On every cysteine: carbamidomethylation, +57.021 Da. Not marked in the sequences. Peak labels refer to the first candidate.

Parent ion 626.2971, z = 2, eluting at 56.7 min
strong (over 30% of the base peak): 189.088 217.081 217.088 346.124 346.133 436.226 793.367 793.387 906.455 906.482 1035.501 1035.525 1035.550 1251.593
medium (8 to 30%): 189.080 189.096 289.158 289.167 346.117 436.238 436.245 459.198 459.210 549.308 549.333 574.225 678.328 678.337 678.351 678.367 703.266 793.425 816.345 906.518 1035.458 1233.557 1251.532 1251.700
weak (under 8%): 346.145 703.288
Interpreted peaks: 289.158 (y_3 +GGR) | 436.226 (y_4 +F) | 549.308 (y_5 +L) | 678.351 (y_6 +E) | 793.387 (y_7 +D) | 906.455 (y_8 +L) | 1035.501 (y_9 +Q(+0.98)) | 217.081 (b_2 +SE) | 346.124 (b_3 +Q(+0.98)) | 459.210 (b_4 +L) | 574.225 (b_5 +D) | 703.288 (b_6 +E) | 816.345 (b_7 +L) | 189.088 (a_2)
Possible identities: {"SEQ(+0.98)LDELFGGR": "near certain, 99%"}
Theoretical neutral mass: 1250.5779 Da
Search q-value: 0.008
Neutral mass: 1250.580 Da

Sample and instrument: Biological source: Gossypium hirsutum. The study developed an alkaline extraction with an acidified ethanol gossypol-removal step to make a cottonseed meal protein isolate fit for human food. Label-free shotgun proteomics compared the isolate before and after gossypol removal, with three biological replicates each. Digestibility fractions from an in vitro pepsin and trypsin/chymotrypsin assay were also profiled. Recorded for this sample: material: cottonseed meal protein isolate; treatment: gossypol removal (phosphoric acid in ethanol). The enzyme used for digestion was trypsin. What were the spectra measured on? TripleTOF 6600.